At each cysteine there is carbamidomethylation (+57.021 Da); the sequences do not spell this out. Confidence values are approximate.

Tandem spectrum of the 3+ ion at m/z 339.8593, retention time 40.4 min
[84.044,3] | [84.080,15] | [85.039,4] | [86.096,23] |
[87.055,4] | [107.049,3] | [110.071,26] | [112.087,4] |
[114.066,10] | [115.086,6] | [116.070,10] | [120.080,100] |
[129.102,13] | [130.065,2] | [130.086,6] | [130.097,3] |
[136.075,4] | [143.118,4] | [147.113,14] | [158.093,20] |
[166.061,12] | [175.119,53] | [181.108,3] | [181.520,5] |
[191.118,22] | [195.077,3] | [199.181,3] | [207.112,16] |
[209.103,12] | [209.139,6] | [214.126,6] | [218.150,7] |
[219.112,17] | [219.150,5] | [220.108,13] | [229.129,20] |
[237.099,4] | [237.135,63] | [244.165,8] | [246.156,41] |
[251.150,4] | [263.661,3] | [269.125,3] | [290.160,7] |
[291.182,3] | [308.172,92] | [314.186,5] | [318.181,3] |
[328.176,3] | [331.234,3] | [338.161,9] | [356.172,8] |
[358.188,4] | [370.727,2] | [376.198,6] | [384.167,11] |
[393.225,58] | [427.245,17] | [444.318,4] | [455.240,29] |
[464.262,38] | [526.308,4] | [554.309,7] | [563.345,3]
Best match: VHAFVAFAR
Reliability: 99%
Modifications: none
Molecular formula: C49H72N14O10
Calculated monoisotopic mass: 1016.5556 Da
Matched intensity: 71%
Bonds covered: 7 of 8
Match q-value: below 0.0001
Species: Toxoplasma gondii
Neutral mass: 1016.556 Da
Residues the ladder does not order: V1-H2
Marked peaks: {"y1": 175.119, "y2": 246.156, "y3": 393.225, "y4": 464.262, "b2": 237.135, "b3": 308.172, "b4": 455.240, "b5": 554.309, "y1-NH3": 158.093, "y2-NH3": 229.129, "y3-NH3": 376.198, "b3-H2O": 290.160, "a2": 209.139, "a4": 427.245, "internal HA-CO": 181.108, "internal AF-CO": 191.118, "internal HA": 209.103, "internal AF": 219.112, "internal AFV": 318.181, "internal HAF": 356.172, "imm. H": 110.071, "imm. R-NH3": 112.087, "imm. F": 120.080}

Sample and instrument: Taxonomy: Toxoplasma gondii ME49. Recorded for this sample: strain: ME49; extract: in-gel tryptic digest. Enzymatic digestion was performed using trypsin. Instrument used: Orbitrap Eclipse.